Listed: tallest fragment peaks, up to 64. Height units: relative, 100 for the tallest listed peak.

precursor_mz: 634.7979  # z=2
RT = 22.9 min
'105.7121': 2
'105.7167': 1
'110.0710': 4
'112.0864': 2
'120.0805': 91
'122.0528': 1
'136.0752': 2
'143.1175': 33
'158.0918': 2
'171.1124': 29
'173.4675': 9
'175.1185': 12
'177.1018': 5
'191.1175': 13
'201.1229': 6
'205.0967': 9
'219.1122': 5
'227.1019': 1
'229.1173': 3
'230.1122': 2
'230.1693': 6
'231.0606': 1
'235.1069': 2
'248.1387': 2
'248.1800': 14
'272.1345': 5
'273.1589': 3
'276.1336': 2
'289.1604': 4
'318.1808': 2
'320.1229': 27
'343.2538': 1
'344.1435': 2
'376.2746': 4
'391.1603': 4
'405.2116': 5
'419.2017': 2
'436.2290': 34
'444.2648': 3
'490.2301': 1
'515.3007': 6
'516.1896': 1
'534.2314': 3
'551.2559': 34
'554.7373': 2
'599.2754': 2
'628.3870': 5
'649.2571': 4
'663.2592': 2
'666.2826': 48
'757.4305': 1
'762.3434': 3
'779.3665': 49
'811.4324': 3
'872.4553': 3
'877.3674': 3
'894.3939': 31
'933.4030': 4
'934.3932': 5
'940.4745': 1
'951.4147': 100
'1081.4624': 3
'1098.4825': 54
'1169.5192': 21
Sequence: VAFGDIDDFNR
Assignment confidence: 0.99
Not ruled out: none close
PTMs: none | Chemical formula: C56H81N15O19 | Monoisotopic mass: 1267.5833 Da | Intensity explained: 88% | Cleavages seen: 10 of 10 | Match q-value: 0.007 | Stretches of unproven order: none
Interpreted peaks:
951.4147	y8
120.0805	Imm-F
1098.4825	y9
779.3665	y6
666.2826	y5
436.2290	y3
551.2559	y4
143.1175	a2
894.3939	y7
171.1124	b2
320.1229	int FGD
1169.5192	y10
191.1175	int AF-28
175.1185	y1
205.0967	int FG
201.1229	int DI-28
177.1018	int FG-28
219.1122	int AF
272.1345	y2-17
934.3932	y8-17
391.1603	int AFGD
649.2571	y5-17
289.1604	y2
933.4030	y8-18
534.2314	y4-17
762.3434	y6-17
877.3674	y7-17
229.1173	int DI
1081.4624	y9-17
276.1336	int AFG
419.2017	y3-17
318.1808	b3
112.0864	Imm-R-17
344.1435	int DID
158.0918	y1-17
231.0606	int DD
490.2301	b5

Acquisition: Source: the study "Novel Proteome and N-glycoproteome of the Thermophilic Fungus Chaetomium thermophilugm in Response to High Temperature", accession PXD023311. Sample species: Thermochaetoides thermophila. Sample details: strain: CGMCC 3.17990; material: mycelium; medium: CCM medium; time: 3 days growth; temperature: 30, 50 and 55 °C mixed in one TMT set; fraction: 1. Peptides were produced with trypsin as the protease. The instrument in this experiment was Q Exactive Plus; ions were fragmented by HCD.